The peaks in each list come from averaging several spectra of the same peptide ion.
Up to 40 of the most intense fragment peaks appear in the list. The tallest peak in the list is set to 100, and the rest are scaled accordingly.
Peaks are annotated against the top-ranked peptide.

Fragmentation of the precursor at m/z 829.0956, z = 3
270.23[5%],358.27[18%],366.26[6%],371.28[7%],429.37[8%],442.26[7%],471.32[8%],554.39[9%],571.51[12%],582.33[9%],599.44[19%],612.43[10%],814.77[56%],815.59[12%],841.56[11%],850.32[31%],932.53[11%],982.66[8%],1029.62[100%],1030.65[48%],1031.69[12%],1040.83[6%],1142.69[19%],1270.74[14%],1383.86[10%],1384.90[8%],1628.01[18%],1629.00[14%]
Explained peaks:
- 932.53: y8+
- 1029.62: y9+
- 1142.69: y10+
- 1270.74: y11+
- 1383.86: y12+
- 1628.01: y14+
- 814.77: y14++
- 850.32: y15++
- 270.23: b4-NH3+
- 471.32: b6-NH3+
- 1030.65: y9+ M+1
- 1384.90: y12+ M+1
- 1629.00: y14+ M+1
ID: ASGANSEGIAPFLQLPHFTEATVK (90%)
Formula: C112H173N29O35 | Theoretical neutral mass: 2484.2649 Da | Bonds covered: 7 of 23 | Order taken from the database: A1-I9, P11-F12, H17-K24

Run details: Organism(s): Zea mays. Fragment ions were generated by HCD. Expect fragment mass errors of up to 0.5 m/z.